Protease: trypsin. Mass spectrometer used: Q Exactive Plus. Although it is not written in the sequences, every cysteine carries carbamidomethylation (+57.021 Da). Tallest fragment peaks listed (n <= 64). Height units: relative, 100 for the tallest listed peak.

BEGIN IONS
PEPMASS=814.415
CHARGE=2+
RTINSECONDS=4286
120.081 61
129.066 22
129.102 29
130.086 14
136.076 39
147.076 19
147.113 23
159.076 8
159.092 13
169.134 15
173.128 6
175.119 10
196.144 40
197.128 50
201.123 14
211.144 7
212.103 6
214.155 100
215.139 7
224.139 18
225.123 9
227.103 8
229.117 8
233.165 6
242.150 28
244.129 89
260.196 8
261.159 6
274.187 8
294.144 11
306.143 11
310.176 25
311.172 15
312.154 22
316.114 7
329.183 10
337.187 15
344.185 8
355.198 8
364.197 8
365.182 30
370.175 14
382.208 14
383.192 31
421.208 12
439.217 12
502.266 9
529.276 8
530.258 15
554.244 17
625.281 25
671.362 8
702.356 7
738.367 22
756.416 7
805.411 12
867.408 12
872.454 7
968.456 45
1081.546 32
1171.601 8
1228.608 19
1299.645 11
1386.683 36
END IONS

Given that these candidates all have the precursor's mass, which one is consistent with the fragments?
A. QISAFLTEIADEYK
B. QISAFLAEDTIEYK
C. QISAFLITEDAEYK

A - QISAFLTEIADEYK. How many b and y ions does each candidate match? 14 for A, 10 for B and 11 for C.

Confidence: 99%
Explained peaks:
immonium F 120.081
y1-H2O 129.102
y1-NH3 130.086
immonium Y 136.076
y1 147.113
int SA 159.076
int IS-CO 173.128
int LT-H2O 197.128
int IS 201.123
a2 214.155
int LT 215.139
b2-H2O 224.139
b2-NH3 225.123
int FL-CO 233.165
b2 242.150
int FL 261.159
int SAF 306.143
y2 310.176
b3-H2O 311.172
b3-NH3 312.154
int ADE 316.114
b3 329.183
b4-H2O 382.208
b4-NH3 383.192
y3-H2O 421.208
y3 439.217
b5-H2O 529.276
b5-NH3 530.258
y4 554.244
y5 625.281
y6 738.367
parent-H2O^2 805.411
y7 867.408
b8-H2O 872.454
y8 968.456
y9 1081.546
b11-H2O 1171.601
y10 1228.608
y11 1299.645
y12 1386.683